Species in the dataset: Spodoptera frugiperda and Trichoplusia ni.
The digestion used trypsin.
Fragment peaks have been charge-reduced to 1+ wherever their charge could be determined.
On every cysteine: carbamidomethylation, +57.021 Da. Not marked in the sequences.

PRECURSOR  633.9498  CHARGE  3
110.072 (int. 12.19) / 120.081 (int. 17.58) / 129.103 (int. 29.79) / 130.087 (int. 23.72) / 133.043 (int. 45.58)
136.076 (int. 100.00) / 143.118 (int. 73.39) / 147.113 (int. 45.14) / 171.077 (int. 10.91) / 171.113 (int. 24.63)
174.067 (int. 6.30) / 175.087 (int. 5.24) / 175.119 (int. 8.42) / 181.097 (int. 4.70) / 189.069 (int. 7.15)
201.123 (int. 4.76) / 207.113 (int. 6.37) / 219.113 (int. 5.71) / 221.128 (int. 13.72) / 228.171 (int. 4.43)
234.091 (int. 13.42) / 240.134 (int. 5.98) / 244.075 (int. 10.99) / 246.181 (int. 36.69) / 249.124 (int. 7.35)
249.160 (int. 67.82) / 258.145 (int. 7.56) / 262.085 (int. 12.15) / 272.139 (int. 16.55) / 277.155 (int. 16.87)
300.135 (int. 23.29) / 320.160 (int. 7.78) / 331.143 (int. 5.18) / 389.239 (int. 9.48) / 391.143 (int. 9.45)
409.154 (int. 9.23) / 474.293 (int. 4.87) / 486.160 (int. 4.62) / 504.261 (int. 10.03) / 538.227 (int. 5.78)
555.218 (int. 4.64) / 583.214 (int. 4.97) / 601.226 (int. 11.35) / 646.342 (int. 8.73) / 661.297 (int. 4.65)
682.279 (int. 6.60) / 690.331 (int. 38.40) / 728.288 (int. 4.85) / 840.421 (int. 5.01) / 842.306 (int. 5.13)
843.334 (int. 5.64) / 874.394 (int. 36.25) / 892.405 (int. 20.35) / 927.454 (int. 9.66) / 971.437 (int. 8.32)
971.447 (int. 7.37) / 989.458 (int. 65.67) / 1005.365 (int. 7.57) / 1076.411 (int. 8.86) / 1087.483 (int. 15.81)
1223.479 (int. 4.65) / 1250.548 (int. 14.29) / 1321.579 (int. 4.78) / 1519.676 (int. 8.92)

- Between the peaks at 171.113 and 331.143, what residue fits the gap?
  The gap comes to 160.030. The residue that fits is cysteine (C) with carbamidomethylation, residue mass 160.031.

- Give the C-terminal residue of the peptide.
  Lysine, written K.

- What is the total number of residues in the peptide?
  Peptide length = 17 residues.

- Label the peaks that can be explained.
  immonium H 110.07, immonium F 120.08, y1-H2O 129.10, y1-NH3 130.09, immonium C(cam) 133.04, immonium Y 136.08, a2 143.12, y1 147.11, b2 171.11, y2-H2O 228.17, y2 246.18, int TFA 320.16, b3 331.14, int CTF-H2O 391.14, int CTF 409.15, y4 474.29, y6 646.34, y12^2+ 661.30, y8 840.42, y9 927.45, y10 1087.48, y11 1250.55, y12 1321.58

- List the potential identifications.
  AVCTFAYCSGHGDLDVK
Conf.: high, 99%
Other contenders: none close

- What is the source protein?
  Inosine triphosphate pyrophosphatase (SFRICE_018209, A0A2H1W6E3, Spodoptera frugiperda), residues 110 to 126; it is shared, with other genes numbering 1.

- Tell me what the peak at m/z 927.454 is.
  m/z: 927.454 | Ion: y9 | Description: the last 9 residues (SGHGDLDVK), charge 1+